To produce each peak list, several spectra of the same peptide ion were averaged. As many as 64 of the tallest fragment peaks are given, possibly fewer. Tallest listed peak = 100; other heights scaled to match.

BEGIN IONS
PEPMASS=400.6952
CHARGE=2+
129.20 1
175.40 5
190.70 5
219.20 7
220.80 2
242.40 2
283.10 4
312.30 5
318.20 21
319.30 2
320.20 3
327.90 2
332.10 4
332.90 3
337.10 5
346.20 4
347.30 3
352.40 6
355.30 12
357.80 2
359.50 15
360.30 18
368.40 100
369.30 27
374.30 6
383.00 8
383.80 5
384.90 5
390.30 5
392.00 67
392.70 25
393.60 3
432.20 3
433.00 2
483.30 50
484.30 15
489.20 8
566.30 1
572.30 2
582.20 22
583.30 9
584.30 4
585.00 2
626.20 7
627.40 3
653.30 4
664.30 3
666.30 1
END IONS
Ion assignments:
m/z 219.20: b2
m/z 312.30: y2
m/z 318.20: b3
m/z 392.00: precursor-H2O++
m/z 432.20: b4
m/z 483.30: y4
m/z 484.30: y4 iso1
m/z 489.20: b5
m/z 582.20: y5
m/z 583.30: y5 iso1
m/z 626.20: b6
m/z 653.30: y6
Candidate sequences:
1. M[Oxidation]AVNGHR (99%)
Formula: C31H53N13O10S; Intensity explained: 42%

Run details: Organism of origin: Escherichia coli. Fragmentation was done with CID. Low-resolution MS/MS; allow 0.5 m/z on fragment masses.